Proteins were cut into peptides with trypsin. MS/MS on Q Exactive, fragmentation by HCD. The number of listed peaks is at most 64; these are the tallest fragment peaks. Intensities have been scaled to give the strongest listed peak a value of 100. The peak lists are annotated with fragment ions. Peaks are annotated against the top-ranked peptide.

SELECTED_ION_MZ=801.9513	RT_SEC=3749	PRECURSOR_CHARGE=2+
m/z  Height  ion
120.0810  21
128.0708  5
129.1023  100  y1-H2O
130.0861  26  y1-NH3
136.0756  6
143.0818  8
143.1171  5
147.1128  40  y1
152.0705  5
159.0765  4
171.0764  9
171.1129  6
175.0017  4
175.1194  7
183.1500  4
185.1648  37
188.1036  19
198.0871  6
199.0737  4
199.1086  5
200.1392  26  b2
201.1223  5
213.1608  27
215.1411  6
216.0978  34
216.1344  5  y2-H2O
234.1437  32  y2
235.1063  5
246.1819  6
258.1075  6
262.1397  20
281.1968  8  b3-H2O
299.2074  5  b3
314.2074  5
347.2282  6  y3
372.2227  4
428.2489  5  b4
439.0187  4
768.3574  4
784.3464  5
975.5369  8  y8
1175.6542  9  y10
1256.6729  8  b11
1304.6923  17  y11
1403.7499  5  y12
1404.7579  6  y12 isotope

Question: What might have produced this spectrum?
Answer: AKVESLKEELELSK
Confidence: 99%

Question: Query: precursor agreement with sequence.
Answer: theoretical_mz=801.9511; error=+0.3 ppm.

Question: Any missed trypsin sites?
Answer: Missed after K2 and K7; count 2.

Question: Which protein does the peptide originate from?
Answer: Endoplasmic reticulum transmembrane protein (A0A674G9W1), residues 179 to 192; it is shared, with other genes numbering 1.